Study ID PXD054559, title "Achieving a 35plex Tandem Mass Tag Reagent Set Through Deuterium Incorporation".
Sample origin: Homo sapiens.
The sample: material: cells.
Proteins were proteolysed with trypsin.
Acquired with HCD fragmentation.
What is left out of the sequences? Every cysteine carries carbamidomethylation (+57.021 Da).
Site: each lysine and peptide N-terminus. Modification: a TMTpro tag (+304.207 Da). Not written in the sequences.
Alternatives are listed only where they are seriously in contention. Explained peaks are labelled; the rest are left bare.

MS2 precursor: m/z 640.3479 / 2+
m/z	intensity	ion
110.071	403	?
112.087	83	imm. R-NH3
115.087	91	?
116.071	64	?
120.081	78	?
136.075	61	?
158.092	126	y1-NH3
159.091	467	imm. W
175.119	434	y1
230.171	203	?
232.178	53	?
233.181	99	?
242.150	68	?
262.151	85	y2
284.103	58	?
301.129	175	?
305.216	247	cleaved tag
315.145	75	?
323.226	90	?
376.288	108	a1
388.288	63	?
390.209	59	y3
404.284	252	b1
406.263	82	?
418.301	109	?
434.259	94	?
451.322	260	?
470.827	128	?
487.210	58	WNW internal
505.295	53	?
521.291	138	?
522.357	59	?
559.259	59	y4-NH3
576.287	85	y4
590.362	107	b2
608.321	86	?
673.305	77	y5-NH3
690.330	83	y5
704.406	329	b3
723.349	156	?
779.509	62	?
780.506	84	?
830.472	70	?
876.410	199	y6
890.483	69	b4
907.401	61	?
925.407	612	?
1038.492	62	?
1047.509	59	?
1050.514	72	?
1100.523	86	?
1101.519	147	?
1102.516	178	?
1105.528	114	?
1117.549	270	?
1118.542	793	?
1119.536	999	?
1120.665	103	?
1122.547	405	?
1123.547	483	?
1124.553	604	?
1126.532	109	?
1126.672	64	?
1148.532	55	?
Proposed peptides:
1. VWNWQSR: firm, 99%
Mass error: +1.4 ppm | Explained intensity: 26% | Backbone bonds with an ion: 6 of 6 | Organism: Homo sapiens | Stretches of unproven order: none